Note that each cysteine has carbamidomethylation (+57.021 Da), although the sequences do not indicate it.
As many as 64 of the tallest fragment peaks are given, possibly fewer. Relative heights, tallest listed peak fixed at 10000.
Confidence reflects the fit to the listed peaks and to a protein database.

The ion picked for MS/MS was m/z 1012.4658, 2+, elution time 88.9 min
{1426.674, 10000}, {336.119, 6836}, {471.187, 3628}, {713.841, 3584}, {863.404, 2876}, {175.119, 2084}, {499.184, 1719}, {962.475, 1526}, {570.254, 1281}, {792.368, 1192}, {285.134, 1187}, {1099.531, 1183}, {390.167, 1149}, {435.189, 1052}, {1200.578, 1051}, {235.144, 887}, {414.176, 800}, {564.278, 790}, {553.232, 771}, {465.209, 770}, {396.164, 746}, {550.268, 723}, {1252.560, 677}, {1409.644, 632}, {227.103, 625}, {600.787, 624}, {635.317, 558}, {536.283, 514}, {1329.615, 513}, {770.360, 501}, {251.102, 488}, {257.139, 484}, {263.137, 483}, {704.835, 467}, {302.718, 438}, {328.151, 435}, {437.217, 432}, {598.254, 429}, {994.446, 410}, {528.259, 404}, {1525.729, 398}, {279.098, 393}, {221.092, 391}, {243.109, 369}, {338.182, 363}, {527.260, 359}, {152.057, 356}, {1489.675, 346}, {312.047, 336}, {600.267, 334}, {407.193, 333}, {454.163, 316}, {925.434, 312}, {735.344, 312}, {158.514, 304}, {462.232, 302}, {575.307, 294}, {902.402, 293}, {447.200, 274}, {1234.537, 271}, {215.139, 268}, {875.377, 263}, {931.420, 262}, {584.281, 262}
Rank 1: YGDYVPETHVAGCLTADR - firm, 99%
Monoisotopic mass: 2022.9105 Da
Error: +3.2 ppm
Neutral mass: 2022.917 Da
Peak assignments: 175.119 is y1, 215.139 is internal LT, 221.092 is b2, 227.103 is internal PE, 235.144 is internal YV-CO, 251.102 is internal DY-CO, 263.137 is internal YV, 279.098 is internal DY, 328.151 is internal PET, 336.119 is b3, 338.182 is internal THV, 435.189 is internal GDYV, 462.232 is y4, 465.209 is internal PETH, 471.187 is a4, 499.184 is b4, 550.268 is y10²⁺, 564.278 is internal PETHV, 570.254 is a5, 575.307 is y5, 598.254 is b5, 600.787 is y11²⁺, 635.317 is internal PETHVA, 704.835 is y13-H2O²⁺, 713.841 is y13²⁺, 735.344 is y6, 792.368 is y7, 863.404 is y8, 962.475 is y9, 1099.531 is y10, 1200.578 is y11, 1329.615 is y12, 1409.644 is y13-NH3, 1426.674 is y13, 1525.729 is y14

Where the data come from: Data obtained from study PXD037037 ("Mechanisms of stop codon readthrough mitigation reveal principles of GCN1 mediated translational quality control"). Species in the dataset: Caenorhabditis elegans and Homo sapiens. Proteins were subjected to digestion with trypsin. Instrument used: Q Exactive HF. Fragmentation used: HCD.